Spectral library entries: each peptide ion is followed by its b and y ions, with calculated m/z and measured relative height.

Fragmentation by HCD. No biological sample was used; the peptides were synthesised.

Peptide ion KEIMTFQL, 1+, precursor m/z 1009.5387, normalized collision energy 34
258.145	75	b2
260.160	34	y2
371.229	100	b3
407.229	11	y3
502.269	100	b4
603.317	75	b5
639.317	12	y5
750.385	71	b6
878.444	51	b7

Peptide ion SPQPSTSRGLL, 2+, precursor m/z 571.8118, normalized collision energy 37
132.102	2	y1
185.092	11	b2
313.151	6	b3
415.740	4	y8++
458.309	1	y4
545.341	4	y5
646.388	4	y6
733.420	13	y7
830.473	100	y8
958.532	10	y9

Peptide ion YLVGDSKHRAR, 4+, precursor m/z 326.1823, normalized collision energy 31
175.119	15	y1
246.156	5	y2
252.153	10	y6+++
270.162	26	y4++
277.155	3	b2
290.495	1	y7+++
309.502	4	y8+++
334.209	8	y5++
342.525	1	y9+++
377.725	62	y6++
402.257	2	y3
435.239	10	y7++
463.749	100	y8++
513.284	28	y9++
539.316	3	y4

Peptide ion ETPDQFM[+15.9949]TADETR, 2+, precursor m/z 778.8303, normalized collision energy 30
175.119	3	y1
231.098	3	b2
276.167	11	y2
405.209	9	y3
493.716	1	y8++
520.236	10	y4
557.745	3	y9++
571.236	3	b5
591.273	9	y5
663.785	100	y11++
692.321	19	y6
714.309	5	y12++
718.304	2	b6
839.356	18	y7
986.425	19	y8
1114.483	6	y9
1229.510	7	y10
1326.563	9	y11

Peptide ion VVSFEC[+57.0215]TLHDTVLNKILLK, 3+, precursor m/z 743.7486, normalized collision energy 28
147.113	1	y1
199.144	23	b2
260.197	2	y2
286.176	4	b3
373.281	2	y3
647.398	2	y11++
728.503	2	y6
754.464	2	y13++
834.479	7	y14++
841.587	3	y7
899.001	12	y15++
972.535	13	y16++
1016.051	100	y17++
1041.703	1	y9
1065.585	7	y18++
1156.730	1	y10
1293.789	2	y11

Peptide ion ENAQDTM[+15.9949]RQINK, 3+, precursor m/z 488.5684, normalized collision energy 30
147.113	17	y1
244.093	14	b2
261.156	26	y2
315.130	6	b3
329.703	3	y5++
374.240	3	y3
403.221	9	y6++
453.745	52	y7++
511.258	100	y8++
575.288	45	y9++
610.806	59	y10++
667.828	11	y11++
1021.510	3	y8

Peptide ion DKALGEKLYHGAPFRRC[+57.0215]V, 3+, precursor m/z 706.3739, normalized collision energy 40
118.086	5	y1
244.129	75	b2
278.117	8	y2
315.166	100	b3
428.250	44	b4
434.218	20	y3
481.753	15	y8++
550.283	26	y9++
614.314	12	b6
631.814	27	y10++
688.356	32	y11++
752.404	41	y12++
764.401	5	b14++
816.925	14	y13++
834.440	5	y6
842.452	6	b15++
845.436	88	y14++
901.978	42	y15++
905.477	6	y7
937.496	52	y16++
962.499	14	y8
1099.558	14	y9
1262.621	5	y10

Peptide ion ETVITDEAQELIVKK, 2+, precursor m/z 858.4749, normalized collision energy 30
147.113	17	y1
231.098	19	b2
275.208	19	y2
330.166	56	b3
374.276	17	y3
443.250	7	b4
487.360	12	y4
529.316	2	y9++
544.298	3	b5
600.444	8	y5
637.354	17	y11++
659.325	2	b6
693.896	25	y12++
729.487	7	y6
743.430	11	y13++
788.367	2	b7
793.954	6	y14++
857.545	13	y7
928.583	20	y8
1057.625	17	y9
1116.505	2	b10
1172.652	39	y10
1229.590	3	b11
1273.700	100	y11
1386.784	33	y12
1485.852	5	y13

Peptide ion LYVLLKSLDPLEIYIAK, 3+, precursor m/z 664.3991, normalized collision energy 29
147.113	9	y1
218.150	15	y2
277.155	85	b2
331.234	8	y3
376.223	31	b3
473.784	48	y8++
489.307	12	b4
494.297	15	y4
523.318	3	b9++
531.297	3	y9++
571.845	3	b10++
602.391	6	b5
607.381	19	y5
628.387	1	b11++
692.908	4	b12++
695.403	31	y12++
736.424	45	y6
751.945	26	y13++
808.487	34	y14++
817.518	5	b7
849.508	17	y7
858.021	100	y15++
930.602	3	b8
939.553	19	y16++
946.561	51	y8
1045.629	27	b9
1061.588	15	y9
1142.682	2	b10
1174.672	7	y10
1255.766	1	b11
1261.704	26	y11
1384.809	3	b12
1389.799	6	y12
1497.893	2	b13

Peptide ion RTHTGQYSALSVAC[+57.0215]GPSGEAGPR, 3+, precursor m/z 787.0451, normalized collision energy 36
175.119	9	y1
329.193	6	y3
341.175	25	b6++
385.693	19	y8++
395.215	12	b3
400.230	25	y4
422.707	27	b7++
466.223	36	b8++
496.263	7	b4
501.741	58	b9++
553.284	10	b5
558.283	11	b10++
586.294	22	y6
601.799	16	b11++
673.326	21	y7
681.343	23	b6
770.379	61	y8
827.401	100	y9
844.406	8	b7
987.431	83	y10
1002.475	40	b9
1058.468	82	y11
1115.559	9	b10
1157.537	21	y12
1202.591	12	b11
1244.569	26	y13
1372.697	7	b13

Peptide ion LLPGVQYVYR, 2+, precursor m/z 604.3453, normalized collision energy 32
175.119	7	y1
227.175	6	b2
338.182	5	y2
437.251	6	y3
491.261	100	y8++
547.803	1	y9++
600.314	21	y4
728.373	24	y5
827.441	10	y6
884.462	28	y7
981.515	37	y8

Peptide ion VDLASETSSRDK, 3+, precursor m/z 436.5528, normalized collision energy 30
147.113	7	y1
215.103	49	b2
262.140	4	y2
296.656	1	y5++
328.187	7	b3
347.180	13	y6++
411.701	13	y7++
418.241	3	y3
455.217	83	y8++
490.736	91	y9++
505.273	17	y4
547.278	63	y10++
592.305	50	y5
604.791	73	y11++
693.353	93	y6
822.395	41	y7
909.427	100	y8
980.464	51	y9